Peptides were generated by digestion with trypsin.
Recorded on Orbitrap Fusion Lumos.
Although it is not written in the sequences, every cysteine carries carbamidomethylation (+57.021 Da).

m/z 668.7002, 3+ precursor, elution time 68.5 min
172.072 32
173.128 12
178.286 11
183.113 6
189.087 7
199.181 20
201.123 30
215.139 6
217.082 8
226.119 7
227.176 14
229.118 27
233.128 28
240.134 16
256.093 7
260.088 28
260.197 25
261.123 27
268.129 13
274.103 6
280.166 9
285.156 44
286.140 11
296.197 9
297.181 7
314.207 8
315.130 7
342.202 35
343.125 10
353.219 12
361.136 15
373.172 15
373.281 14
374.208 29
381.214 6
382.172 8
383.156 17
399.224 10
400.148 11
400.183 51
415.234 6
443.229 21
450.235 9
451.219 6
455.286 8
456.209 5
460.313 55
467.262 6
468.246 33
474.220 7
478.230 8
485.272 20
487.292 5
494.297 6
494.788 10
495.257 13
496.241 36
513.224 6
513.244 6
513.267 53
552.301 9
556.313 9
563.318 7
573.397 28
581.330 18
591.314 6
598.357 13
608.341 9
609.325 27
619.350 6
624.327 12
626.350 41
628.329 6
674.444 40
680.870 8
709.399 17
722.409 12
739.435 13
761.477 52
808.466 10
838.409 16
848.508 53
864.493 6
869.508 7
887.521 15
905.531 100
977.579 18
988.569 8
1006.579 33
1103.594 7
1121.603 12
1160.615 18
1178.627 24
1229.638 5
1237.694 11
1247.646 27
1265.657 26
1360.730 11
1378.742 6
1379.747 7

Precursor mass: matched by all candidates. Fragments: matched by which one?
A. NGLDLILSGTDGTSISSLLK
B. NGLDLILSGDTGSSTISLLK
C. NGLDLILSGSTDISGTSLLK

B (NGLDLILSGDTGSSTISLLK).

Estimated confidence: 99%
Peak identities:
905.531: y9+
460.313: y4+
848.508: y8+
513.267: b5+
761.477: y7+
400.183: b4+
285.156: b3+
626.350: b6+
674.444: y6+
496.241: b5-NH3+
342.202: LDL internal
1006.579: y10+
172.072: b2+
201.123: LS internal
260.088: SGD internal
573.397: y5+
229.118: LD internal
609.325: b6-NH3+
1247.646: y13-H2O+
1265.657: y13+
260.197: y2+
1178.627: y12+
199.181: LI-CO internal
485.272: a5+
1160.615: y12-H2O+
383.156: b4-NH3+
373.172: LSGD internal
361.136: SGDT internal
887.521: y9-H2O+
227.176: LI internal
373.281: y3+
268.129: b3-NH3+
598.357: a6+
739.435: b7+
495.257: b5-H2O+
624.327: y13-H2O++
173.128: LS-CO internal
722.409: b7-NH3+
1121.603: y11+
286.140: GLD internal
1360.730: y14-H2O+
399.224: GLDL internal
494.788: y10-H2O++
296.197: ILS-H2O internal
552.301: y11-H2O++
608.341: b6-H2O+
314.207: ILS internal
455.286: LDLI internal
217.082: DT internal
382.172: b4-H2O+
680.870: y14-H2O++
988.569: y10-H2O+
189.087: ST internal
1103.594: y11-H2O+
1379.747: y14+ isotope
256.093: GDT-H2O internal
183.113: LS-H2O internal
1378.742: y14+
274.103: GDT internal
215.139: TI internal